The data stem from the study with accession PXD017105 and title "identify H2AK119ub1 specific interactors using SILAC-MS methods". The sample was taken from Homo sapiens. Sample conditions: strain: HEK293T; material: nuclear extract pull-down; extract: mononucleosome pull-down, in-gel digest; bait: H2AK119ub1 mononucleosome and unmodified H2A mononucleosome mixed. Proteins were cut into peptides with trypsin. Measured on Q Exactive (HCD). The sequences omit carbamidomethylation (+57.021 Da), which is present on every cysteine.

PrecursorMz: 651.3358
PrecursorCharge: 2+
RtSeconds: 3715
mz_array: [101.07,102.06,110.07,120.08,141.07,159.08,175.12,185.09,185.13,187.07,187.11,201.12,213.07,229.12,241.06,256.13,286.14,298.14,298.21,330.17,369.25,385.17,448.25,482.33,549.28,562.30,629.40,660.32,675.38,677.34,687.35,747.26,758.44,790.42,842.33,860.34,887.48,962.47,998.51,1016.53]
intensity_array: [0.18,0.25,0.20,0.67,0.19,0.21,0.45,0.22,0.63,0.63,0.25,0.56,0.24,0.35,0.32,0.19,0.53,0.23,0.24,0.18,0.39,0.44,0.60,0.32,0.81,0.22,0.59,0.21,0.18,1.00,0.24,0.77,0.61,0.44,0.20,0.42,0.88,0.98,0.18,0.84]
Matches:
  ADVEEEFLALR[+10.0083], 99%
Mods: a heavy SILAC label on R11
Elemental formula: C51[13C]6H90N10[15N]4O20
Mass error: +2.5 ppm
Cleavages seen: 9 of 10
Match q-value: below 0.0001
Species: Homo sapiens
Labelled peaks: [(887.48, "y7+"), (1016.53, "y8+"), (120.08, "immonium F"), (185.13, "y1+"), (187.07, "b2+"), (758.44, "y6+"), (629.40, "y5+"), (286.14, "b3+"), (369.25, "y3+"), (482.33, "y4+"), (102.06, "immonium E"), (298.21, "y2+"), (159.08, "a2+"), (998.51, "y8-H2O+")]